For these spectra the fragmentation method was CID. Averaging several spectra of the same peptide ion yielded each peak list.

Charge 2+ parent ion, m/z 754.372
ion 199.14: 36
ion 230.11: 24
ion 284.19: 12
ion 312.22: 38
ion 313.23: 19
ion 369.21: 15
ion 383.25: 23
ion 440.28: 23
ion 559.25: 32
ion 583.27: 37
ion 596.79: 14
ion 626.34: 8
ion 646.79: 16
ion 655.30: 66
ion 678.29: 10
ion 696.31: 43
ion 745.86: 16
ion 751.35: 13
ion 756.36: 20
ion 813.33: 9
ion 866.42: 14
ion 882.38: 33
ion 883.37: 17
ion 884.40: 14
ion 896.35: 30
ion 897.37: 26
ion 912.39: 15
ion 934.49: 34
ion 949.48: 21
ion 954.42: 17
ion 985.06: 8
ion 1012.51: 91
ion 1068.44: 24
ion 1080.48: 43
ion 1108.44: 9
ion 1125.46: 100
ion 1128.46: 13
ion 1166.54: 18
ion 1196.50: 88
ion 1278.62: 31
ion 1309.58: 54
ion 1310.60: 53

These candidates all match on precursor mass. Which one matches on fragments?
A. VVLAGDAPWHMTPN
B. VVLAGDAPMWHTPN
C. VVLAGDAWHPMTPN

It is C, VVLAGDAWHPMTPN. Matched b and y fragment ions: 13 for A, 13 for B and 16 for C.

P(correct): 0.99
Explained peaks: 1125.46: y10, 1196.50: y11, 655.30: y12++, 1309.58: y12, 1310.60: y12 isotope, 696.31: y6, 312.22: b3, 199.14: b2, 882.38: y7, 559.25: y5, 1278.62: b12, 1068.44: y9, 230.11: y2, 383.25: b4, 440.28: b5, 949.48: b9, 313.23: b3 isotope, 883.37: y7 isotope, 646.79: y12-NH3++, 745.86: precursor-NH3++, 284.19: VLA internal, 678.29: y6-H2O, 1108.44: y10-NH3, 626.34: b7